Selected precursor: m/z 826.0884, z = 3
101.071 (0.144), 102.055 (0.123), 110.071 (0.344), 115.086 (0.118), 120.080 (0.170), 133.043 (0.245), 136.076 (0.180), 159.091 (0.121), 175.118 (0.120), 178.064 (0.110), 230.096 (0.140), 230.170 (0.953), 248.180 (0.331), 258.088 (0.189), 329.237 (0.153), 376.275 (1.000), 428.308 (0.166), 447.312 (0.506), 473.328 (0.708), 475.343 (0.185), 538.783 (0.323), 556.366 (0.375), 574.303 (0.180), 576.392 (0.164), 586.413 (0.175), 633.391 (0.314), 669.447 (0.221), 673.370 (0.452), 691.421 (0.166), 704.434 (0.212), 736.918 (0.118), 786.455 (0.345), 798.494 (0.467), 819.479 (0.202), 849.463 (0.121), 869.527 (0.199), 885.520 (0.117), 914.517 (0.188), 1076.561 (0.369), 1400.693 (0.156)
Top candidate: [TMT6plex]-VVQLEANC[Carbamidomethyl]QEPC[Carbamidomethyl]QDTVK[TMT6plex]
Chance of being right: 99%
Molecular formula: C98[13C]8H176N26[15N]2O35S2; Monoisotopic mass: 2475.2503 Da; Error: -2.8 ppm; Intensity explained: 52%; Bonds covered: 12 of 16; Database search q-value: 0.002; Protein match: Fibrinogen gamma-B chain (FGG, P12799); Order taken from the database: N7-E10, P11-C12
Peak annotations: 101.071 (immonium Q), 102.055 (immonium E), 133.043 (immonium C(cam)), 230.170 (intact tag), 329.237 (b1), 376.275 (y1), 428.308 (b2), 475.343 (y2), 538.783 (y7++), 556.366 (b3), 576.392 (y3), 669.447 (b4), 691.421 (y4), 798.494 (b5), 819.479 (y5), 869.527 (b6), 1076.561 (y7), 1400.693 (b10)
Likely interfering peptide: [TMT6plex]-DQTVIQNTDGNNNEAWAK[TMT6plex] [z=3] - 447.312 (y2), 574.303 (b3), 633.391 (y3), 673.370 (b4), 704.434 (y4), 786.455 (b5), 914.517 (b6)

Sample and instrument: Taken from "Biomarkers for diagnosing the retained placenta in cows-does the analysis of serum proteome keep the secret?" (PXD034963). Derived from Bos taurus. The study asked whether the serum proteome of dairy cows reveals biomarkers of retained placenta. Serum collected 12-24 h after calving from 9 cows with retained placenta and 6 with physiologic puerperium was compared by TMT-labelled LC-MS/MS, with each run holding five samples plus a pooled internal standard. Sample details: material: serum; time: 12-24 h after calving; mixed groups: retained placenta and physiologic puerperium samples plus pooled internal standard. Protease for the digest: trypsin. The data come from Q Exactive.